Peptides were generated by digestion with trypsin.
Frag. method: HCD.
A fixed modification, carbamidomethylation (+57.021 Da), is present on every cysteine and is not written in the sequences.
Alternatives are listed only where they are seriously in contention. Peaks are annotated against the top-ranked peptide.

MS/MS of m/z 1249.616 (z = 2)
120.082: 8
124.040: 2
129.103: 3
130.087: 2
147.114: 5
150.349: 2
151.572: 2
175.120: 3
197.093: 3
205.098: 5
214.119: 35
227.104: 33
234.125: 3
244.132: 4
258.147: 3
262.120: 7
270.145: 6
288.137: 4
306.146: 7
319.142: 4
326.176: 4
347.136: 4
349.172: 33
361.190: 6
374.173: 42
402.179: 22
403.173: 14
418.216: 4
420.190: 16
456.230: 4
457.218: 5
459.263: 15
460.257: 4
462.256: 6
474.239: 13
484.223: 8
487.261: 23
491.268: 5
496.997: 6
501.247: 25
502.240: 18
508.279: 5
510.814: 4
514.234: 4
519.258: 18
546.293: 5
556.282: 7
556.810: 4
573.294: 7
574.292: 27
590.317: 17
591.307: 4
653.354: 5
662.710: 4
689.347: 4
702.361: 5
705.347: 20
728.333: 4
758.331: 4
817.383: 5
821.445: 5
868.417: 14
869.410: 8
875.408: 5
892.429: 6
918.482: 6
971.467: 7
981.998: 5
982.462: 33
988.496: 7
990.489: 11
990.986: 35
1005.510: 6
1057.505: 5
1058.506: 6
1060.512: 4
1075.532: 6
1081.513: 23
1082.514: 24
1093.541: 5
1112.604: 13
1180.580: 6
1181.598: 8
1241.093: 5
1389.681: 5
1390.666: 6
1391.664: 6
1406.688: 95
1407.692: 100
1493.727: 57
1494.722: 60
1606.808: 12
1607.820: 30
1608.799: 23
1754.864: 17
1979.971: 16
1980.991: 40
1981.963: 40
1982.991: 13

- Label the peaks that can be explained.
  147.11 = y1 +K, 349.17 = y3 +SD, 462.26 = y4 +I, 590.32 = y5 +Q, 705.35 = y6 +D, 868.42 = y7 +Y, 982.46 = y8 +N, 1081.51 = y9 +V, 1180.58 = y10 +V, 1406.69 = y12 +PE, 1493.73 = y13 +S, 1606.81 = y14 +L, 1979.97 = y17 +PEF, 990.49 = y17++, 214.12 = b2 +VN, 361.19 = b3 +F, 418.22 = b4 +G, 519.26 = b5 +T, 892.43 = b8 +PEF, 1005.51 = b9 +L, 129.10 = y1-H2O, 130.09 = y1-NH3, 244.13 = y2-H2O, 573.29 = y5-NH3, 1389.68 = y12-NH3, 1060.51 = y19-H2O++, 197.09 = b2-NH3, 501.25 = b5-H2O, 502.24 = b5-NH3, 728.33 = b7-NH3, 875.41 = b8-NH3, 988.50 = b9-NH3, 1075.53 = b10-NH3, 491.27 = a5, 1241.09 = p-NH3++, 288.14 = internal FGT-H2O, 306.15 = internal FGT, 319.14 = internal NFG, 326.18 = internal PEV, 374.17 = internal PEF, 420.19 = internal NFGT, 487.26 = internal PEFL, 574.29 = internal PEFLS, 120.08 = Imm-F, 1082.51 = y9 isotope, 1407.69 = y12 isotope, 1494.72 = y13 isotope

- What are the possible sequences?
  VNFGTPEFLSPEVVNYDQISDK (99%)

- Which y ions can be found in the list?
  y1, y3, y4, y5, y6, y7, y8, y9, y10, y12, y13, y14 and y17.